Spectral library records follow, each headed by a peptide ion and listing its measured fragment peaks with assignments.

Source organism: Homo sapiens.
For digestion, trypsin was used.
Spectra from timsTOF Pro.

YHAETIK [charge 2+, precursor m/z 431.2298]
203.11 4
228.11 12
231.10 9
241.12 6
250.16 6
252.09 4
260.20 25 y2+
265.13 6
269.62 8
270.14 4
273.13 34 a2+
280.15 6
284.10 20
284.13 16
290.15 5
301.13 62 b2+
305.16 8
309.13 6
311.14 4
314.14 5
320.13 4
320.14 8 HAE-H2O internal
322.18 8
332.18 4
337.16 4
338.15 16 HAE internal
340.69 5 y6-H2O++
341.88 4
349.19 5
349.70 26 y6++
349.77 5
350.19 5
354.15 6 b3-H2O+
355.17 6
355.79 5
361.25 11 y3+
366.14 5
372.17 34 b3+
382.15 4
386.15 4
388.70 5
391.27 4
395.17 12
397.20 9
402.22 5
403.17 5
421.18 37
421.26 15
424.16 4
439.19 50
440.23 7
441.21 6
456.19 6
466.18 5
470.18 5
472.29 4 y4-H2O+
473.21 8
483.19 4
485.19 10
490.26 4
490.29 23 y4+
501.21 19 b4+
502.20 5
520.29 5
523.20 4
525.27 4
525.28 5
533.28 5
534.27 19
535.26 8
539.23 4
540.32 5
543.31 9 y5-H2O+
544.32 4
549.21 6
550.30 35
552.27 24
554.29 5
556.25 6
557.24 8
558.23 5
561.32 79 y5+
563.34 6
567.22 8
574.26 19
575.27 5
583.27 6
584.25 26 b5-H2O+
588.31 4
602.26 17 b5+
626.30 5
661.33 8
661.35 4
670.50 6
679.34 100
680.34 27
698.38 25 y6+
709.37 5
776.39 12
887.51 4
Certainty: 95%

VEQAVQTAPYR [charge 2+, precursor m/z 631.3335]
204.10 3
232.09 5
240.10 5
265.13 2
270.18 2
281.16 2
282.15 4
299.17 9 QAV internal
300.16 4
301.15 4
311.14 3 EQA-H2O internal
316.15 7
327.17 8
329.15 3 EQA internal
345.18 4
357.15 5
357.18 19 b3+
368.67 2
369.23 5
381.18 2
385.18 3
394.21 2
402.20 3
418.21 3 y3-NH3+
428.22 22 b4+
434.21 3
434.71 4
435.24 29 y3+
463.21 8
466.28 13
475.27 4
476.24 2
499.29 3
506.27 17 y4+
508.27 16 y9-H2O++
510.26 3 b5-NH3+
517.27 2 y9++
517.28 5
527.28 11 b5+
531.76 2
533.26 2
546.30 4
557.26 2
562.30 3
563.33 56
564.28 3
572.26 3
572.27 4
582.26 2
588.35 3
595.34 4
598.81 2
607.32 35 y5+
609.34 2
610.28 16
622.30 4
622.84 2
673.38 3
684.34 2
690.40 6
691.39 14
697.31 21
699.29 2
700.33 6
717.37 7 y6-H2O+
718.34 3 y6-NH3+
719.35 4
722.35 2
735.38 60 y6+
736.32 7
737.30 2
754.33 100
784.33 2
800.43 2
802.42 2
803.42 3
809.41 2 b8-H2O+
818.44 9
819.44 25
829.44 2
834.45 36 y7+
836.46 4
851.46 3
867.41 36
880.35 3
888.47 2 y8-NH3+
889.45 3
905.48 24 y8+
916.38 18
930.49 3
947.49 19
962.46 2
1016.52 2 y9-NH3+
1017.51 4
1029.46 5
1033.54 14 y9+
1060.56 2
1061.57 14
1098.50 3
1100.49 2
Certainty: 99%

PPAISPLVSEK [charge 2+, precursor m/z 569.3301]
225.09 8
225.16 7
235.15 7
239.13 9
266.19 8
274.19 8
276.13 9
282.18 22 PAI internal
310.10 8
310.22 9
319.14 12
341.23 19
351.24 14
353.19 8
363.19 18 y3+
370.22 10
379.21 7
383.24 7
392.07 8
392.70 7
407.71 8
411.27 8
423.25 18
428.19 7
429.70 8
438.76 9
440.27 9
448.26 25 b5-H2O+
452.21 8
456.24 7
456.74 9
457.29 10
457.74 9
462.26 27 y4+
464.25 10
464.32 8
465.21 11
466.27 30 b5+
469.76 9
471.26 13
473.21 8
475.36 12
488.30 10
493.21 8
498.29 11
499.24 9
503.76 9
511.81 9
513.26 8
520.80 86 y10++
534.33 9
546.81 10
546.83 10
579.20 9
579.35 13 PAISPL internal
580.28 7
601.37 10
608.30 8
614.32 12
625.37 13
631.39 45
633.39 9
641.34 7
648.26 9
648.41 14 a7+
661.34 9
661.41 7
672.39 100 y6+
676.41 49 b7+
678.42 19
689.33 9
698.39 12
719.41 9
738.45 17
741.40 9 y7-H2O+
742.43 7
747.48 14 a8+
755.43 7
759.43 59 y7+
760.43 60
766.40 8
775.47 17 b8+
782.48 9
784.38 12
815.41 9
839.43 7
844.49 12 b9-H2O+
850.52 8
862.51 20 b9+
863.50 8
868.50 8
872.51 56 y8+
873.50 16
943.55 72 y9+
957.44 10
974.55 8
991.55 13 b10+
1040.48 8
1040.60 53 y10+
1069.80 9
Certainty: 99%